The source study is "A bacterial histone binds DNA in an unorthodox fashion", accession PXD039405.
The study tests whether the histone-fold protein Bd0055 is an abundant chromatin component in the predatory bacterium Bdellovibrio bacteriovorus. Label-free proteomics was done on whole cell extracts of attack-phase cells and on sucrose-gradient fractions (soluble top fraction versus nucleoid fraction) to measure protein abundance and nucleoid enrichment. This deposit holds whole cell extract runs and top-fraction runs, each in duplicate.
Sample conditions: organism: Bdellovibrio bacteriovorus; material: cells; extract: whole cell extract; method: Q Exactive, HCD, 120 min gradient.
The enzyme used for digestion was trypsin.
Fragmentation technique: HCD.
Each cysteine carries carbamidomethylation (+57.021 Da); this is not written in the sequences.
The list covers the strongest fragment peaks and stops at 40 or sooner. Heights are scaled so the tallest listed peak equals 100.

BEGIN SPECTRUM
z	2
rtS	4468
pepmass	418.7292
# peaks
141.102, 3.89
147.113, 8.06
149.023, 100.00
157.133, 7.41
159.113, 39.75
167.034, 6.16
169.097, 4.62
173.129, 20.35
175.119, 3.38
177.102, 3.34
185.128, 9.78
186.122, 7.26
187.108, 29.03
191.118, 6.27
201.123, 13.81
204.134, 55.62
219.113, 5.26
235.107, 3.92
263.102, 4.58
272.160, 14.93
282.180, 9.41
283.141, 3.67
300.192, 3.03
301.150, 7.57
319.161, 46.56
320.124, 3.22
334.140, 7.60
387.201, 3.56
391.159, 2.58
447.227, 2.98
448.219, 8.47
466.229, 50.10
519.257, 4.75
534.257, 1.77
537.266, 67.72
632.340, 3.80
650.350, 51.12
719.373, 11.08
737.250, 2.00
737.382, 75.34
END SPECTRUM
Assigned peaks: 147.11 y_1, 157.13 int LA-CO, 159.11 a_2, 169.10 b_2-H2O, 173.13 int SL-CO, 185.13 int LA, 186.12 y_2-H2O, 187.11 b_2, 191.12 int AF-CO, 201.12 int SL, 204.13 y_2, 219.11 int AF, 235.11 int FD-CO, 263.10 int FD, 272.16 int SLA, 282.18 b_3-H2O, 300.19 b_3, 301.15 y_3-H2O, 319.16 y_3, 320.12 int FDG, 334.14 int AFD, 391.16 int AFDG, 447.23 int LAFD, 448.22 y_4-H2O, 466.23 y_4, 519.26 y_5-H2O, 537.27 y_5, 632.34 y_6-H2O, 650.35 y_6, 719.37 y_7-H2O, 737.38 y_7
Candidates:
- VSLAFDGK (confidence 99%)
PTMs: none; Elemental formula: C38H61N9O12; Calculated monoisotopic mass: 835.4440 Da; Explained intensity: 82%